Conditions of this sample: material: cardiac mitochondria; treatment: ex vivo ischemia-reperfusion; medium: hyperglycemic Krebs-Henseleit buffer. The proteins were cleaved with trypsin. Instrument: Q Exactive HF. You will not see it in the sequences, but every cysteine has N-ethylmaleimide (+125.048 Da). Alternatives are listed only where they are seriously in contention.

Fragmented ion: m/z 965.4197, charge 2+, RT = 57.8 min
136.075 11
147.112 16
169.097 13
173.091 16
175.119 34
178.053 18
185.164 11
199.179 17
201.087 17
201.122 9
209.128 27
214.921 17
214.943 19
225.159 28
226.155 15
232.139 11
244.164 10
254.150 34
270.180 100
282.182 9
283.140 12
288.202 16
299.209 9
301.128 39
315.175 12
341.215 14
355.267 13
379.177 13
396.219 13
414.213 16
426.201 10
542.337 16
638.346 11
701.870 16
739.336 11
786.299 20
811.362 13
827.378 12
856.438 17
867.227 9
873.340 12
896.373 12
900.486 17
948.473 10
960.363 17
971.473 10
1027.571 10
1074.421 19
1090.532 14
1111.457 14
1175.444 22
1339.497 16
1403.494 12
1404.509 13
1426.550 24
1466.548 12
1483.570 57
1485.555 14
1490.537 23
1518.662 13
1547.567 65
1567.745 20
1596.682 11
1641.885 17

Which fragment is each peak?
175.12 is y1, 232.14 is y2, 379.18 is y3, 786.30 is y6, 873.34 is y7, 960.36 is y8, 1074.42 is y9, 1175.44 is y10, 1403.49 is y11, 1490.54 is y12, 1547.57 is y13, 270.18 is b3, 856.44 is b8, 315.18 is y3-CH4SO, 896.37 is y8-CH4SO, 1111.46 is y10-CH4SO, 1426.55 is y12-CH4SO, 1483.57 is y13-CH4SO, 341.22 is int(GLIG), 136.08 is imm Y, 1404.51 is y11 isotope

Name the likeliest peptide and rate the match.
VGLIGSCTNSSYEDM[+15.9949]GR
Chance of being right: 99%

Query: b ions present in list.
b3 and b8.